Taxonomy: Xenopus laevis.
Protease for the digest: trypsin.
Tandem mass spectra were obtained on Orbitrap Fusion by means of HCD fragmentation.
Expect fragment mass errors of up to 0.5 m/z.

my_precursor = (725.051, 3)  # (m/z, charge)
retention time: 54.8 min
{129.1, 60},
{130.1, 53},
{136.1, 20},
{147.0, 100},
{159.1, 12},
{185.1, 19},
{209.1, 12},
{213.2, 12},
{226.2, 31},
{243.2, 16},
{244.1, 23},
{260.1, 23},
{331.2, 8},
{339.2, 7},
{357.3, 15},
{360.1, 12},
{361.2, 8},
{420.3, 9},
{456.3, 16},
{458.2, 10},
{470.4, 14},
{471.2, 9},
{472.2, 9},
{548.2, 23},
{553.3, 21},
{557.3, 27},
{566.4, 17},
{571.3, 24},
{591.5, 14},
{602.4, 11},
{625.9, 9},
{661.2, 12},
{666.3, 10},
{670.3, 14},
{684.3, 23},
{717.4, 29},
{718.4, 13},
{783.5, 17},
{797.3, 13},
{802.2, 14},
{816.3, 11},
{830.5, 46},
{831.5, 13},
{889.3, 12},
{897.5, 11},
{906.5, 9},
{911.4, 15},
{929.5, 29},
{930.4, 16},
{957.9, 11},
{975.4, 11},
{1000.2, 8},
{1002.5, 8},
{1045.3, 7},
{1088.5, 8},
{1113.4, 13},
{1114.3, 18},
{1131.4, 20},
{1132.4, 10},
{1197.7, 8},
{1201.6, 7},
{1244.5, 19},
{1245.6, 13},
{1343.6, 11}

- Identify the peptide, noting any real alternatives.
  NKPSGTETNDSLVLDKLTLQ - 0.99

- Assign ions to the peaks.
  {"129.1": "y1-H2O+", "147.0": "y1+", "226.2": "b2-NH3+", "260.1": "y2+", "361.2": "y3+", "557.3": "a6+ or b11-H2O++", "566.4": "b11++", "602.4": "y5+", "717.4": "y6+", "718.4": "y6+ isotope", "797.3": "b8-H2O+", "830.5": "y7+", "831.5": "y7+ isotope", "911.4": "b9-H2O+", "929.5": "y8+ or b9+", "1131.4": "b11+", "1132.4": "b11+ isotope", "1244.5": "b12+", "1245.6": "b12+ isotope", "1343.6": "b13+"}

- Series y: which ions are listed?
  y1, y2, y3, y5, y6 and y7.

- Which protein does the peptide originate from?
  Transcription factor IIIA (gtf3a, A2VD71), residues 325 to 344.